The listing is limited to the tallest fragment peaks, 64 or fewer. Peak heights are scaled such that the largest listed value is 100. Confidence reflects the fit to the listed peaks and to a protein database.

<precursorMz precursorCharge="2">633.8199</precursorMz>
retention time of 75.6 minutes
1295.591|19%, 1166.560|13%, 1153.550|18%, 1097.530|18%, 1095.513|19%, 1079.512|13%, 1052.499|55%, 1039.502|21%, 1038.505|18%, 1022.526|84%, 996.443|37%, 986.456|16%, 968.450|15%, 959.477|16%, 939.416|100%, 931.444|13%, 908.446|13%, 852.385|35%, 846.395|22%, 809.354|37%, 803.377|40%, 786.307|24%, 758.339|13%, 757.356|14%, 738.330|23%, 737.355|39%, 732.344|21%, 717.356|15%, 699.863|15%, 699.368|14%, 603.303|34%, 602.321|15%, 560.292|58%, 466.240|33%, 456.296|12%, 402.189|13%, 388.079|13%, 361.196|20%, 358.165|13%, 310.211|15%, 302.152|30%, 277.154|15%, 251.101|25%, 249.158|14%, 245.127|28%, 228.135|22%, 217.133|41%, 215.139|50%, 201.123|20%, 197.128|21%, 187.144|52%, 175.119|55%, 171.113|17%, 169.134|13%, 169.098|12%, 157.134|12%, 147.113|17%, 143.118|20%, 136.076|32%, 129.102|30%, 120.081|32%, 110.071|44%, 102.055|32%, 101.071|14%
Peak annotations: 175.119 = y1, 737.355 = y6, 852.385 = y7, 939.416 = y8, 1052.499 = y9, 1153.550 = y10, 215.139 = b2, 197.128 = b2-H2O, 310.211 = b3-H2O, 846.395 = b8-H2O, 959.477 = b9-H2O, 187.144 = a2, 136.076 = imm. Y
Candidates:
  LTISDGYNLDR: near certain, 99%
Modified residues: none
Precursor error: +0.1 ppm
Intensity explained: 30%
Bonds covered: 6 of 10
Observed mass: 1265.625 Da
Residues whose order the peaks leave open: G6-D10

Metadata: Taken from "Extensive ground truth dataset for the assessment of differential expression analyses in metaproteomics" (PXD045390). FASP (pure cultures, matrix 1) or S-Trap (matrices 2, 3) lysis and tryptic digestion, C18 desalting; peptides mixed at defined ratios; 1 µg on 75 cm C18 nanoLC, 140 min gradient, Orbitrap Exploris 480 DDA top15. The protein sample was treated with trypsin for digestion. Instrument and fragmentation method: Orbitrap Exploris 480, HCD.